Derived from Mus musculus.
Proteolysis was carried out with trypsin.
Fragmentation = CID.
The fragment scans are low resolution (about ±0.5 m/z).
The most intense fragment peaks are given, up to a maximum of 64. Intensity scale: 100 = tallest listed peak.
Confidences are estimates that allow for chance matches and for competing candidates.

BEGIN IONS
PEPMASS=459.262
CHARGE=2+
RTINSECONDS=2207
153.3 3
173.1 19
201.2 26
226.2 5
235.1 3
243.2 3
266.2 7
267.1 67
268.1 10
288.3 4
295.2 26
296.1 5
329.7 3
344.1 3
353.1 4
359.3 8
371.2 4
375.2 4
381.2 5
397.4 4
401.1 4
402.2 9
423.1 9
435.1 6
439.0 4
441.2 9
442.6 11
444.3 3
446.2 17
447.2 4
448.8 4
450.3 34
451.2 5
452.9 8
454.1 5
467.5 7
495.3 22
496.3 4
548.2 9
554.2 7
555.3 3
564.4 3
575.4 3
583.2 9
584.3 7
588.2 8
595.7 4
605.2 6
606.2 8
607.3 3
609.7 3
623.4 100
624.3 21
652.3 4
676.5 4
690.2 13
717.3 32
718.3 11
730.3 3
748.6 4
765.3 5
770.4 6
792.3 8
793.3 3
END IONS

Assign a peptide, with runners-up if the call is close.
FFQTQIK(+6)
Assignment confidence: 0.98

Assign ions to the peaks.
623.4 y5, 267.1 a2, 450.3 precursor-H2O++, 295.2 b2, 495.3 y4, 624.3 y5 isotope, 423.1 b3, 266.2 y2, 770.4 y6, 765.3 b6, 652.3 b5, 153.3 y1

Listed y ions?
y1, y2, y4, y5 and y6.